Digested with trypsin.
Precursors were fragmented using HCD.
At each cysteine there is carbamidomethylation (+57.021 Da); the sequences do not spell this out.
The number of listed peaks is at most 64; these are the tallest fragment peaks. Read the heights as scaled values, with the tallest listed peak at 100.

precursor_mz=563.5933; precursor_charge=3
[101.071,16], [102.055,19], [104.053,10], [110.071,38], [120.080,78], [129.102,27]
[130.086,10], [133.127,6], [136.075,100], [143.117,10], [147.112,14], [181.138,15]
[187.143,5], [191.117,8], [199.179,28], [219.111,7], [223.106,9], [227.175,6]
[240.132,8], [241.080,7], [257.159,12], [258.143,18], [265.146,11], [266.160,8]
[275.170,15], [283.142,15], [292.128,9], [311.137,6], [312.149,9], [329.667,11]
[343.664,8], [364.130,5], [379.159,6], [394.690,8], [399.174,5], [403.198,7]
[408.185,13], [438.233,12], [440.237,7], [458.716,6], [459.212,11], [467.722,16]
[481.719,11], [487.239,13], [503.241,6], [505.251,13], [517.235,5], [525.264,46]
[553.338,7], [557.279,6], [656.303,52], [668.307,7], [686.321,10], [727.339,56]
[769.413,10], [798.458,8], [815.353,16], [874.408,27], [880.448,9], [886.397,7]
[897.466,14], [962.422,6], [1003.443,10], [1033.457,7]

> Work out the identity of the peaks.
y1 at 147.112; y2 at 275.170; y3 at 438.233; y4 at 525.264; y5 at 656.303; y6 at 727.339; y7 at 874.408; y8 at 1003.443; b2 at 266.160; b4 at 557.279; b5 at 686.321; b5²⁺ at 343.664; b6²⁺ at 408.185; b7 at 962.422; b7²⁺ at 481.719; b8 at 1033.457; b8²⁺ at 517.235; y1-H2O at 129.102; y1-NH3 at 130.086; y2-H2O at 257.159; y2-NH3 at 258.143; b5-H2O at 668.307; internal FA-CO at 191.117; internal FA at 219.111; internal QY at 292.128; internal SYQ at 379.159; immonium Q at 101.071; immonium E at 102.055; immonium M at 104.053; immonium H at 110.071; immonium F at 120.080; immonium Y at 136.075

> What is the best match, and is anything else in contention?
HKQYEEFAMSYQK, probability 99%

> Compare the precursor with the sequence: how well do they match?
A theoretical m/z of 563.5961 puts the error at -5.0 ppm.

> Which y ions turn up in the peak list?
y1, y2, y3, y4, y5, y6, y7 and y8.

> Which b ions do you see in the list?
b2, b4, b5, b6, b7 and b8.

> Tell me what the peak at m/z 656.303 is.
Assignment for m/z 656.303: y5, i.e. the last 5 residues (MSYQK), charge 1+.